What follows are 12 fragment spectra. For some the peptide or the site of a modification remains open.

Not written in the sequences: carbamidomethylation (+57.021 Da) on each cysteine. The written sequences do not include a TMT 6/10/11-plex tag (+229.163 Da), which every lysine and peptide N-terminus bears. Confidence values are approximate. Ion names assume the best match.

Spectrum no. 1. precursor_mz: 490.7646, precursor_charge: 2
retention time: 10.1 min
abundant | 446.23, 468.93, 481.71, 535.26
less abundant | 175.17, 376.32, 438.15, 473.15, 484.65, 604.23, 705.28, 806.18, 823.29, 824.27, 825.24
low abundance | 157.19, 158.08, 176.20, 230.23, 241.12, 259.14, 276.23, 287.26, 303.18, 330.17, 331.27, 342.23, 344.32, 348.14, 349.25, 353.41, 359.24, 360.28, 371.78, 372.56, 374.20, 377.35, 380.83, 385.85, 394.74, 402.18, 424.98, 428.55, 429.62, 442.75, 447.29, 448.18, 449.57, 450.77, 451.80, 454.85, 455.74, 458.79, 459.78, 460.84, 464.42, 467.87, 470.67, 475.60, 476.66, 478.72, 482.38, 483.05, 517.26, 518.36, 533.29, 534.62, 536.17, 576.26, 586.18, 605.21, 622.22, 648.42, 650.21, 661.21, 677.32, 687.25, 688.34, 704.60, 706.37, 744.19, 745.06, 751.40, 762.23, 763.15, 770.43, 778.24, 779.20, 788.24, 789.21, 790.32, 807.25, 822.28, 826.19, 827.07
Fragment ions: 446.23 b2 | 535.26 y5 | 481.71 precursor-H2O 2+ | 705.28 b5 | 604.23 b4 | 175.17 y1 | 536.17 y5 isotope | 687.25 b5-H2O | 650.21 y6 | 788.24 b6-H2O | 533.29 b3 | 447.29 b2 isotope | 331.27 b1 | 158.08 y1-NH3 | 706.37 b5 isotope | 303.18 a1 | 276.23 y2 | 517.26 y5-H2O | 605.21 b4 isotope | 789.21 b6-H2O isotope | 518.36 y5-H2O isotope | 688.34 b5-H2O isotope
Ranked matches:
1. TDSATTR | high, 99%
Molecular formula: C36[13C]4H70N11[15N]O16; Cleavages seen: 6 of 6; Source protein: Zinc finger protein ZPR1 (Zpr1, Q62384); Residues: 120-126

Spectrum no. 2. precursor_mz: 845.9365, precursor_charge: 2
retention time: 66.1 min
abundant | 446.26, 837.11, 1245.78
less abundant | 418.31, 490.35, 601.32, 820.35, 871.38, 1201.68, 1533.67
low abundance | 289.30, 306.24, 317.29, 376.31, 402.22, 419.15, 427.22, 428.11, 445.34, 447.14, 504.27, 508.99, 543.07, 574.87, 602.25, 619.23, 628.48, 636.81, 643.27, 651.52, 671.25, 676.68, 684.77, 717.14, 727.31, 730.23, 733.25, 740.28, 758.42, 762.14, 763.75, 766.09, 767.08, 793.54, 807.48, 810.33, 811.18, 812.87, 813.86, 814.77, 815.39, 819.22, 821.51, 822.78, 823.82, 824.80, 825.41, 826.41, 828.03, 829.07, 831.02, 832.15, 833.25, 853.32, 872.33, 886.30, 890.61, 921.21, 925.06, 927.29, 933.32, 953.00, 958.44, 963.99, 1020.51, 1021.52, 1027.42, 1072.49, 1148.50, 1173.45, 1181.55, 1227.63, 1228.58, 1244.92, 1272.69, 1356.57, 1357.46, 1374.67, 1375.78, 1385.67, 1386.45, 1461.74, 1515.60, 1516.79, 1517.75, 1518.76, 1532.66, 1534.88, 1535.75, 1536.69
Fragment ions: 1245.78 y11 | 837.11 precursor-H2O 2+ | 446.26 b2 | 1201.68 b9 | 601.32 y5-H2O | 418.31 a2 | 490.35 y4 | 820.35 y7 | 871.38 b6 | 1272.69 b10 | 317.29 b1 | 1374.67 y12 | 1516.79 b12 | 758.42 b5 | 1020.51 y9 | 671.25 b4 | 958.44 b7 | 428.11 b2-H2O | 1385.67 b11 | 619.23 y5 | 733.25 y6 | 447.14 b2 isotope | 740.28 b5-H2O | 574.87 y10 2+ | 1021.52 y9 isotope | 1072.49 b8 | 1228.58 y11-NH3 | 1148.50 y10 | 1517.75 b12 isotope | 1375.78 y12 isotope | 602.25 y5-H2O isotope | 821.51 y7 isotope | 872.33 b6 isotope
Ranked matches:
1. SEPQSLSNEALMR | high, 99%
Molecular formula: C67[13C]4H120N19[15N]O25S; Cleavages seen: 12 of 12; Source protein: Diablo IAP-binding mitochondrial protein (Diablo, Q9JIQ3); Residues: 61-73

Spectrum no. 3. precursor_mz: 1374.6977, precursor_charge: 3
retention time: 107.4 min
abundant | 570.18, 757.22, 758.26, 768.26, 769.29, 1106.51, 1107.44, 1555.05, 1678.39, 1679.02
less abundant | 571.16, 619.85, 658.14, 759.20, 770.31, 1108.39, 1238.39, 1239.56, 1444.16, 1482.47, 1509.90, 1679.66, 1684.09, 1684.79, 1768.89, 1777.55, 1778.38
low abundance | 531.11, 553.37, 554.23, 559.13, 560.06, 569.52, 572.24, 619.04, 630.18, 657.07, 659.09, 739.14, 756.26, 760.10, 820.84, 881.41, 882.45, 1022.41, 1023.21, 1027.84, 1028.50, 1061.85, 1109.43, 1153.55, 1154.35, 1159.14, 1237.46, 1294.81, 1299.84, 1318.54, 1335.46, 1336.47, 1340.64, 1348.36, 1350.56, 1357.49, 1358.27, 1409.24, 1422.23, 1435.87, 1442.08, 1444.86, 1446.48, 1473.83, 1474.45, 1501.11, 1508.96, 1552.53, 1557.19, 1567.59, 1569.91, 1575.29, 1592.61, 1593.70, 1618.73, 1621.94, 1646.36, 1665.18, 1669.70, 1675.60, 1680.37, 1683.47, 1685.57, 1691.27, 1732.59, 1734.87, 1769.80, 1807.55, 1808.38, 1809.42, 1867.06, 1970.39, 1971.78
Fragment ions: 757.22 b5 | 1106.51 y8 | 768.26 y5 | 570.18 y3 | 1107.44 y8 isotope | 769.29 y5 isotope | 658.14 b4 | 1237.46 y9 | 559.13 b3 | 659.09 b4 isotope | 881.41 y6 | 1153.55 b9 | 1557.19 b25 2+ | 882.45 y6 isotope | 531.11 a3 | 1022.41 b8 | 560.06 b3 isotope | 630.18 a4 | 1732.59 y28 2+
Ranked matches:
1. AEEVVPPAMYQFSQYVCQQTGLEMPQLPTPPK | fairly high, 90%
Molecular formula: C180[13C]8H291N41[15N]2O54S3; Cleavages seen: 11 of 31; Source protein: MICOS complex subunit MIC13 (Micos13, Q8R404); Residues: 44-75

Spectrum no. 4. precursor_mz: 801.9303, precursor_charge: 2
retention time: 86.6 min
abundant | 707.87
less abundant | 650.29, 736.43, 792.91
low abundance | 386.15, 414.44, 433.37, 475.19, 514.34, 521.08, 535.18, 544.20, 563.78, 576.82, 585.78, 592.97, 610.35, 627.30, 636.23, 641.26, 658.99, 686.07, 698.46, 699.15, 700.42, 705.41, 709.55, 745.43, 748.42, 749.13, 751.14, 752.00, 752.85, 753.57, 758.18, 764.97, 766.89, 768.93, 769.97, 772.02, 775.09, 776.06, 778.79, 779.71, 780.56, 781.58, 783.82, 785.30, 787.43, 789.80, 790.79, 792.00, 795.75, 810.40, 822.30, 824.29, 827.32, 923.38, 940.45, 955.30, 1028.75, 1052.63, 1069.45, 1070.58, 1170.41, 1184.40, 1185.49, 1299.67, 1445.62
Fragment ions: 707.87 b10 2+ | 792.91 precursor-H2O 2+ | 650.29 b9 2+ | 736.43 b11 2+ | 535.18 b7 2+ | 1069.45 b7 | 698.46 b4 | 827.32 b5 | 940.45 b6 | 810.40 b5-NH3 | 1170.41 b8 | 627.30 b3 | 1070.58 b7 isotope
Ranked matches:
1. RQLAELETEDGL | high, 99%
Molecular formula: C65[13C]4H116N17[15N]O25; Cleavages seen: 9 of 11; Source protein: Myotubularin-related protein 9 (Mtmr9, Q9Z2D0); Residues: 534-545

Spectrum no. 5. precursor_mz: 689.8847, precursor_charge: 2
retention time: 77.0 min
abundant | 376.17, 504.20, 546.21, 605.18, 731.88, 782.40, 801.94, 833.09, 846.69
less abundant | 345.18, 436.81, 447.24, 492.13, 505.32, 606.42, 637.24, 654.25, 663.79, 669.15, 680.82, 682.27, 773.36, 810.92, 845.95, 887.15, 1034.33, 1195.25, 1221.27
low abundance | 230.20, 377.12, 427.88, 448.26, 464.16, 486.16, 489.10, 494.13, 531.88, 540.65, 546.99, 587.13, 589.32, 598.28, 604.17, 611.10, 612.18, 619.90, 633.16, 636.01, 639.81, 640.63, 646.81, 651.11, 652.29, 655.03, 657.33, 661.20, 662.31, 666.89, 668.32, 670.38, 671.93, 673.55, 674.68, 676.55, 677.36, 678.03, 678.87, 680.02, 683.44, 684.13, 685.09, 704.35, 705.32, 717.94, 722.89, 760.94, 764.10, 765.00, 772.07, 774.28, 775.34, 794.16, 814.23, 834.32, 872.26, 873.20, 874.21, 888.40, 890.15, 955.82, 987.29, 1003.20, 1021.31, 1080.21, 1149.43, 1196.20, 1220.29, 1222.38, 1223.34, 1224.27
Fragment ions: 833.09 b5 | 546.21 y3 | 376.17 y1 | 887.15 y6 | 680.82 precursor-H2O 2+ | 492.13 b2 | 345.18 b1 | 773.36 y5-NH3 | 1034.33 y7 | 872.26 b6-H2O | 661.20 y4 | 377.12 y1 isotope | 774.28 y5-NH3 isotope | 464.16 a2 | 589.32 b3 | 873.20 b6-H2O isotope | 890.15 b6 | 489.10 y2 | 662.31 y4 isotope
Ranked matches:
1. DFPEDGLK | high, 99%
Molecular formula: C57[13C]8H101N11[15N]2O19; Cleavages seen: 7 of 7

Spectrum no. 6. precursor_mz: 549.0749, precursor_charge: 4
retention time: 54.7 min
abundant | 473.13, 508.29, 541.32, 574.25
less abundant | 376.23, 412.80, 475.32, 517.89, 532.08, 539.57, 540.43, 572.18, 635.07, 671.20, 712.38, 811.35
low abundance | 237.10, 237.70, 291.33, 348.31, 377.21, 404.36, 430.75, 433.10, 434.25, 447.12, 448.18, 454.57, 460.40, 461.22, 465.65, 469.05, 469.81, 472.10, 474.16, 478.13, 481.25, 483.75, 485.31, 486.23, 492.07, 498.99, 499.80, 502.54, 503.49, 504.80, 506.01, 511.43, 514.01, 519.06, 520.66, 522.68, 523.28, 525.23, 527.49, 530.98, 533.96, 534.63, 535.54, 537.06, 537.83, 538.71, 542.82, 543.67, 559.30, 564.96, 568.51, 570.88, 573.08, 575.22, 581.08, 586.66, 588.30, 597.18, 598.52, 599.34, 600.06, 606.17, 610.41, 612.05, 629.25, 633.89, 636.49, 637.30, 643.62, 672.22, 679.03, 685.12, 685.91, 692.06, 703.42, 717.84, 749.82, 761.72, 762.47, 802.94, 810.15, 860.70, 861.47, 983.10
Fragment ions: 574.25 b13 3+ | 508.29 b11 3+ | 473.13 y2 | 541.32 b12 3+ | 475.32 b10 3+ | 572.18 y3 | 671.20 y4 | 811.35 b12 2+ | 412.80 b5 2+ | 712.38 b10 2+ | 376.23 y1 | 635.07 b9-H2O 2+ or b9-NH3 2+ | 474.16 y2 isotope | 672.22 y4 isotope | 377.21 y1 isotope | 573.08 y3 isotope
Ranked matches:
1. LTHNEFTITHVVVPK | high, 99%
Molecular formula: C96[13C]8H167N23[15N]2O26; Cleavages seen: 6 of 14; Source protein: AMSH-like protease (Stambpl1, Q76N33); Residues: 301-315

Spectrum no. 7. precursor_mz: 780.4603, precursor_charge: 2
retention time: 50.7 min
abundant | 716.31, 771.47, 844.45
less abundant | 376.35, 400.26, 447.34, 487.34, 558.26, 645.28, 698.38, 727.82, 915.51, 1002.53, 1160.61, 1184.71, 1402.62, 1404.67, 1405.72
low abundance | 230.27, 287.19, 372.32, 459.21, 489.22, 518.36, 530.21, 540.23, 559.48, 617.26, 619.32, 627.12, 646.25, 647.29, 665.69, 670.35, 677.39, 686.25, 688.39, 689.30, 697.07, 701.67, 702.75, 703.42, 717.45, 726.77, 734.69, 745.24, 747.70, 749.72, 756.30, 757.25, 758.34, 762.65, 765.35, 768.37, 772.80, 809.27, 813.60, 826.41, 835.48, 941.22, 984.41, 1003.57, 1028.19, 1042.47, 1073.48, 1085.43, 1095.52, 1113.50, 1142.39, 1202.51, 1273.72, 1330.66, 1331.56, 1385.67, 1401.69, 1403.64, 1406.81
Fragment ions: 844.45 y6 | 716.31 b6 | 771.47 precursor-H2O 2+ | 645.28 b5 | 1002.53 y8 | 1160.61 y10 | 915.51 y7 | 558.26 b4 | 1184.71 b11 | 698.38 b6-H2O | 447.34 y2 | 487.34 b3 | 376.35 y1 | 400.26 b2 | 518.36 y3 | 1073.48 y9 | 688.39 a6 | 1113.50 b10 | 619.32 y4 | 1042.47 b9 | 372.32 a2 | 717.45 b6 isotope | 287.19 b1 | 530.21 a4 | 617.26 a5 | 646.25 b5 isotope | 1095.52 b10-H2O | 1273.72 y11 | 1003.57 y8 isotope
Ranked matches:
1. GLSASAPQTAAK | high, 99%
Molecular formula: C62[13C]8H120N16[15N]2O21; Cleavages seen: 10 of 11; Source protein: BTB/POZ domain-containing protein 8 (Btbd8, D3YUB6); Residues: 809-820

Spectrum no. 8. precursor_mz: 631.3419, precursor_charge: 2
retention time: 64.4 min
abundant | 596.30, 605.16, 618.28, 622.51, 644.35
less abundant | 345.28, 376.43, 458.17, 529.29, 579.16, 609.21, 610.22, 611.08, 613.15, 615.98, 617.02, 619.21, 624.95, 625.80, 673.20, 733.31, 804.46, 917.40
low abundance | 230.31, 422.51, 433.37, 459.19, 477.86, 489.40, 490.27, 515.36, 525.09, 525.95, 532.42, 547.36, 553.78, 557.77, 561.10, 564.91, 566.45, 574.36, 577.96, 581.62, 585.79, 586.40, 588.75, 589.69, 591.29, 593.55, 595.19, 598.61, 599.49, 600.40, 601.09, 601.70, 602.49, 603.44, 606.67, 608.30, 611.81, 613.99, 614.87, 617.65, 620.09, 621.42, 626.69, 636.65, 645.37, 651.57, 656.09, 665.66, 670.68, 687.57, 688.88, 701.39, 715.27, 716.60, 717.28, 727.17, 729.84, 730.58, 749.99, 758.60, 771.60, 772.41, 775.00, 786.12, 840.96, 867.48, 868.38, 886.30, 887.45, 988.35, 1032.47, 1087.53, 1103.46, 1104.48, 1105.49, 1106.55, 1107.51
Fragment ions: 618.28 y5 | 644.35 b4 | 622.51 precursor-H2O 2+ | 619.21 y5 isotope | 917.40 y8 | 345.28 b1 | 804.46 y7 or b5 | 529.29 b3 | 733.31 y6 | 458.17 b2 or y4 | 988.35 b7 | 1087.53 b8 | 645.37 b4 isotope
Ranked matches:
1. DLADCALVR | low, 55%
2. DLDACALVR | very low, 15%

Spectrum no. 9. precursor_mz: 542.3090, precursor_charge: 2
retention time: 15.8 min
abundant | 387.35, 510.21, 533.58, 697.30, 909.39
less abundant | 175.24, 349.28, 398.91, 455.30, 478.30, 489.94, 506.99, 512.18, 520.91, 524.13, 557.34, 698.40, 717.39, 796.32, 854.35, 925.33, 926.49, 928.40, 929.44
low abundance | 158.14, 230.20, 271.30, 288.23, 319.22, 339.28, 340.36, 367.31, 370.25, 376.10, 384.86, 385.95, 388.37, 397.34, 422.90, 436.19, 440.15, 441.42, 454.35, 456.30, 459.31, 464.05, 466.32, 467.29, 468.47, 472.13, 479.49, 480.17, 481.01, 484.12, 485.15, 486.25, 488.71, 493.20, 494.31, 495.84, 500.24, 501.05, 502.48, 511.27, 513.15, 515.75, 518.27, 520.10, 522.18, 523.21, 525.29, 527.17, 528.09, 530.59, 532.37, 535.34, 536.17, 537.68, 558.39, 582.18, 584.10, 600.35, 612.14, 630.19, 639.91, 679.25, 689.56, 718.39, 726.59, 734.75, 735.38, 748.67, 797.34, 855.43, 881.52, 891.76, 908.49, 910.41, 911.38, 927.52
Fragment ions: 697.30 b4 | 387.35 y3 | 533.58 precursor-H2O 2+ | 909.39 b6 | 717.39 y6 | 398.91 b5 2+ | 796.32 b5 | 349.28 b4 2+ | 698.40 b4 isotope | 175.24 y1 | 455.30 b6 2+ | 367.31 b1 | 454.35 b2 | 388.37 y3 isotope | 910.41 b6 isotope | 718.39 y6 isotope | 582.18 b3 | 339.28 a1 | 679.25 b4-H2O | 436.19 b2-H2O | 797.34 b5 isotope | 370.25 y3-NH3 | 158.14 y1-NH3 | 288.23 y2
Ranked matches:
1. HSQDVLR | high, 98%
Molecular formula: C43[13C]4H79N14[15N]O14; Cleavages seen: 6 of 6; Source protein: Calcium-dependent secretion activator 1 (Cadps, Q80TJ1); Residues: 1241-1247

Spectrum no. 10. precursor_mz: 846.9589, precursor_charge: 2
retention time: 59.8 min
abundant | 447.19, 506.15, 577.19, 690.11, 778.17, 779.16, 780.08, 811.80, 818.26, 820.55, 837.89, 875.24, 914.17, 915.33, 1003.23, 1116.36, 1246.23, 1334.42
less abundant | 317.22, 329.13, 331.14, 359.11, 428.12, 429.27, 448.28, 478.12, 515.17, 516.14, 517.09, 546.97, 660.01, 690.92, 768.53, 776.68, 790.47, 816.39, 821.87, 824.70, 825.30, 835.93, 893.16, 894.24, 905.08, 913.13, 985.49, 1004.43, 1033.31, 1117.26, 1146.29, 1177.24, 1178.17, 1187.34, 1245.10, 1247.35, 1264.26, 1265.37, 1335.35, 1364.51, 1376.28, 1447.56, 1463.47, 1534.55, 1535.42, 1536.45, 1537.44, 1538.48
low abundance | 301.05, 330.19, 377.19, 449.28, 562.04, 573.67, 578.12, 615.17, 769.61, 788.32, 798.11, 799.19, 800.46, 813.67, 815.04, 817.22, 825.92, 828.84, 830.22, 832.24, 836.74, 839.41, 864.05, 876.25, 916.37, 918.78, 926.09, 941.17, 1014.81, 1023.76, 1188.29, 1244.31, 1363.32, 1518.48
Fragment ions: 837.89 precursor-H2O 2+ | 577.19 b3 | 1003.23 y9 | 1334.42 y12 | 690.11 b4 | 818.26 b5 | 506.15 b2 | 875.24 y8 | 1116.36 y10 | 1187.34 y11 | 359.11 b1 | 1335.35 y12 isotope | 1033.31 b7 | 1146.29 b8 | 546.97 y5 | 331.14 a1 | 690.92 b4 isotope | 478.12 a2 | 905.08 b6 | 1447.56 b11 | 317.22 y3 | 1117.26 y10 isotope | 660.01 y6 | 578.12 b3 isotope | 788.32 y7 | 1188.29 y11 isotope | 876.25 y8 isotope | 1518.48 b12
Ranked matches:
1. EFAIQSQITEAAR | high, 99%
Molecular formula: C71[13C]4H122N19[15N]O24; Cleavages seen: 11 of 12; Source protein: FERM domain-containing protein 4A (Frmd4a, Q8BIE6); Residues: 453-465

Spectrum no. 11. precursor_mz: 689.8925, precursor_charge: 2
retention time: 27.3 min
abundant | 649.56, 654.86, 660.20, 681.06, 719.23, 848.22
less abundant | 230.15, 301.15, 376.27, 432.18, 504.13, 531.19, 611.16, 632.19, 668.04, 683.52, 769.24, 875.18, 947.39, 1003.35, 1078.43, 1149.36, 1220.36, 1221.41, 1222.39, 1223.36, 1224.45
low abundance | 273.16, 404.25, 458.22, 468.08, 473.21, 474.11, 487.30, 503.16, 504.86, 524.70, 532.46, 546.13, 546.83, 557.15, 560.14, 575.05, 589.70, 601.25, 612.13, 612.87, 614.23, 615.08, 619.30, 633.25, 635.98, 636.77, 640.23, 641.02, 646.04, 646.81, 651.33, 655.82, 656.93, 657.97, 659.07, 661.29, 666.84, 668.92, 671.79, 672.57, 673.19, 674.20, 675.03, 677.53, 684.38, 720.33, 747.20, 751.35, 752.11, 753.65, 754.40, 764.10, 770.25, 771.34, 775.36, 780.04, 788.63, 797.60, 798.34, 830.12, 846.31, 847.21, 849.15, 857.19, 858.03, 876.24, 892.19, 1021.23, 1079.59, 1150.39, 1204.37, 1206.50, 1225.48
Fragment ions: 681.06 precursor-H2O 2+ | 719.23 y4 | 660.20 b4 | 848.22 y5 | 947.39 y6 | 1078.43 y7 | 432.18 b2 | 531.19 b3 | 376.27 y1 | 301.15 b1 | 1003.35 b7 | 504.13 y2 | 632.19 y3 | 875.18 b6 | 273.16 a1 | 747.20 b5 | 849.15 y5 isotope | 503.16 a3 | 404.25 a2 | 857.19 b6-H2O | 661.29 b4 isotope | 720.33 y4 isotope | 1079.59 y7 isotope | 876.24 b6 isotope | 858.03 b6-H2O isotope | 633.25 y3 isotope
Ranked matches:
1. AMVESQQK | high, 99%
Molecular formula: C53[13C]8H105N13[15N]2O18S; Cleavages seen: 7 of 7; Source protein: Dystonin (Dst, Q91ZU6); Residues: 1373-1380

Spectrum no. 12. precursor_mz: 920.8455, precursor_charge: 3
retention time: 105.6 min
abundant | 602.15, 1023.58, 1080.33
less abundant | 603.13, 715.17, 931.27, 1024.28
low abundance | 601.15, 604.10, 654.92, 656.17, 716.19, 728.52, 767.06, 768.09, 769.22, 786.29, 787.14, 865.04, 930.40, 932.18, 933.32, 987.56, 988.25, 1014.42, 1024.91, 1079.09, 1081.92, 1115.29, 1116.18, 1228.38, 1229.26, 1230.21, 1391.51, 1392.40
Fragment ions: 1080.33 b18 2+ | 602.15 y3 | 1023.58 b17 2+ | 603.13 y3 isotope | 931.27 b6 or b15 2+ | 715.17 y4 | 1228.38 b9 | 1229.26 b9 isotope | 728.52 b11 2+ | 1115.29 b8 | 716.19 y4 isotope | 786.29 y5 | 1116.18 b8 isotope | 769.22 y5-NH3 | 768.09 b5 | 1014.42 y7 | 787.14 y5 isotope
Ranked matches:
1. NPDVLYPSLNIGSFDLAIPEK | fairly high, 90%
Molecular formula: C122[13C]8H204N26[15N]2O37; Cleavages seen: 8 of 20; Source protein: Alpha-1,3/1,6-mannosyltransferase ALG2 (Alg2, Q9DBE8); Residues: 195-215

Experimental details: organism=Mus musculus. The digest was prepared with trypsin. Tandem mass spectra were obtained by CID. Fragment masses are of low resolution, good to about 0.5 m/z.